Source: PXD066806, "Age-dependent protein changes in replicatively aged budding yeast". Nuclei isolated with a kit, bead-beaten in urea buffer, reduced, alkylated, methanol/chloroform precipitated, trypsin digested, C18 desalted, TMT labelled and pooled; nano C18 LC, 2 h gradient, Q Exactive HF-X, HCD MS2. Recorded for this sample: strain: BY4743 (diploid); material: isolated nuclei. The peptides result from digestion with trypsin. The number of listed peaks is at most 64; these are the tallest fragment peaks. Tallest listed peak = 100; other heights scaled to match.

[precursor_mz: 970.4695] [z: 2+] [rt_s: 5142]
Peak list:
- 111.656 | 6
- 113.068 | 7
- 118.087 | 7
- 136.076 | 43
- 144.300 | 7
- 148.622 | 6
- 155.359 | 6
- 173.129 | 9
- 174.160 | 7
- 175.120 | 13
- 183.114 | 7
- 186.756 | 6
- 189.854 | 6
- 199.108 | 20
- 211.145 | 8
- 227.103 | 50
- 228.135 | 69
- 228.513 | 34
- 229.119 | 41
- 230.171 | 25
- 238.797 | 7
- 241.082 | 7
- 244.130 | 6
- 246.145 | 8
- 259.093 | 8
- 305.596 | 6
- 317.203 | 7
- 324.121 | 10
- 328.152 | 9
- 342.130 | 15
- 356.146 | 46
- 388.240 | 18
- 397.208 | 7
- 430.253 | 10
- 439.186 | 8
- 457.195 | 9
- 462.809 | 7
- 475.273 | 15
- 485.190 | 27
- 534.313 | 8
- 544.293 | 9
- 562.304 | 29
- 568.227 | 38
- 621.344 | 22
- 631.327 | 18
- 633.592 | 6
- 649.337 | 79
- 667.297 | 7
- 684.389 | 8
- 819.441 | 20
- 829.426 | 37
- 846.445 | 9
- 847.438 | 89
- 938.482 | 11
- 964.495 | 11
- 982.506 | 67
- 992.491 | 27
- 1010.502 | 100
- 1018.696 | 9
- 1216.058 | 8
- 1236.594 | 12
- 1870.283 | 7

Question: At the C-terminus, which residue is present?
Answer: V, valine.

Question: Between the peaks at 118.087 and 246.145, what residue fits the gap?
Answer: A residue mass of 128.059, that of glutamine (Q), matches the observed gap of 128.058.

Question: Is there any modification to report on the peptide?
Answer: Yes. Modification(s): a TMT 6/10/11-plex tag on the N-terminus.

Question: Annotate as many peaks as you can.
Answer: 118.087: y1+; 136.076: imm(Y); 199.108: int. PT; 227.103: int. PE; 228.135: y2-H2O+; 229.119: y2-NH3+; 230.171: intact tag; 241.082: int. EE-H2O; 246.145: y2+; 259.093: int. EE; 317.203: b1+; 356.146: int. PEE; 388.240: b2+; 475.273: b3+; 485.190: int. PEEE; 534.313: a4+; 544.293: b4-H2O+; 562.304: b4+; 621.344: a5+; 631.327: b5-H2O+; 649.337: b5+; 819.441: a7+; 829.426: b7-H2O+; 847.438: b7+; 982.506: a8+; 992.491: b8-H2O+; 1010.502: b8+; 1236.594: b10+

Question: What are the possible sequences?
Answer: [TMT6plex]-SASSSPTYPEEETVQV 99%